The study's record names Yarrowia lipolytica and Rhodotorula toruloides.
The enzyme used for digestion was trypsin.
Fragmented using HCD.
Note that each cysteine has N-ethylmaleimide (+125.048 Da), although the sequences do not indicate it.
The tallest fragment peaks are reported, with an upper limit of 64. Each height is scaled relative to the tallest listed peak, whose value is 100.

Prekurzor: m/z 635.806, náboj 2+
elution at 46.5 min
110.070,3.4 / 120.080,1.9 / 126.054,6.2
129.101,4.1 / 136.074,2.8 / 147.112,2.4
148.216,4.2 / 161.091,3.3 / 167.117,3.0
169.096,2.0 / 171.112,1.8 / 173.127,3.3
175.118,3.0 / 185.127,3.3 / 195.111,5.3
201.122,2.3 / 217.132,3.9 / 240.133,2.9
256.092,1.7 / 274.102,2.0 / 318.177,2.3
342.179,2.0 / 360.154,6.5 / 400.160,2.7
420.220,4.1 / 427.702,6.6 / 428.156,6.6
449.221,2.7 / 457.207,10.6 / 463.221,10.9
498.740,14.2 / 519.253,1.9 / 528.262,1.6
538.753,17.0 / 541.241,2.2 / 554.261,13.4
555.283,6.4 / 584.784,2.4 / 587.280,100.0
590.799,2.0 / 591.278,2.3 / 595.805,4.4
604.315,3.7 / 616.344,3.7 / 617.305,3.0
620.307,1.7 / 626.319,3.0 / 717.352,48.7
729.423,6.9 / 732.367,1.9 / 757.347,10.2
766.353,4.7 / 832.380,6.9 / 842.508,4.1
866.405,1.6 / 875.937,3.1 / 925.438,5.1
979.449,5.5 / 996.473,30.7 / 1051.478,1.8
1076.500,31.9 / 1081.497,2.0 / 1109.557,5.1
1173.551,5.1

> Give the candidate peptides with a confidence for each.
PPPFDPAETGSR
How sure: 0.99

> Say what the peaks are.
y11++ = 587.280, y7+ = 717.352, y10+ = 1076.500, y10++ = 538.753, b5+ = 554.261, internal PPFD = 457.207, y8+ = 832.380, internal PFD = 360.154, y9+ = 979.449, b2+ = 195.111, y11+ = 1173.551, y4+ = 420.220, y1+ = 175.118, a2+ = 167.117, internal PPF = 342.179, internal PA = 169.096, immonium F = 120.080

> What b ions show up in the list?
b2 and b5.